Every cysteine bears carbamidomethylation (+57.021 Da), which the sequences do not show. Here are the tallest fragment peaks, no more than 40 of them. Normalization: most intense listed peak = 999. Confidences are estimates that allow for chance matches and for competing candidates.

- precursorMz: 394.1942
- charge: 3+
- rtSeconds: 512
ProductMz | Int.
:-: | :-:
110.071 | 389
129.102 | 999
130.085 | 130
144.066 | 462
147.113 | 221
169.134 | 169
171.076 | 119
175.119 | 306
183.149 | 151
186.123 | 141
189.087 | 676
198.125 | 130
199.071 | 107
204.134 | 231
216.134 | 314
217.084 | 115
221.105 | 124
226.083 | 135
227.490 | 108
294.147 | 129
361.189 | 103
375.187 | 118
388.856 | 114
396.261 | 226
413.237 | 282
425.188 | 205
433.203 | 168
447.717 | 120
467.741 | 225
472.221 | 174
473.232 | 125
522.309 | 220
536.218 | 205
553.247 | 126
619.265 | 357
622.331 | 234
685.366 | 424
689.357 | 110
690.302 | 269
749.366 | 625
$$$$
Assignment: DTSKPVQMM[Oxidation]K (confidence 0.95); alternatively DTSKPVQM[Oxidation]MK (confidence 0.05)
These differ only in where the modification sits.
PTMs: oxidation on M9
Calculated monoisotopic mass: 1179.5628 Da
Error: -1.7 ppm
Explained intensity: 44%
Precursor neutral mass: 1179.561 Da
Order not fixed by the main ion series: D1-T2, S3-K4, P5-V6
Labelled peaks for the leading candidate: y1-H2O = 129.102, y1-NH3 = 130.085, y1 = 147.113, a2 = 189.087, b2-H2O = 199.071, b2 = 217.084, y2 = 294.147, y3-CH4SO = 361.189, y6++ = 375.187, y3 = 425.188, y4-NH3 = 536.218, y4 = 553.247, y6-CH4SO = 685.366, y6 = 749.366

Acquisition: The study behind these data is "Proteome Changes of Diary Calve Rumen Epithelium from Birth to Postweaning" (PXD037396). Organism of origin: Bos taurus. Conditions of this sample: strain: Holstein; material: rumen epithelium. The digestion used trypsin. Spectra were recorded on Q Exactive HF using HCD fragmentation.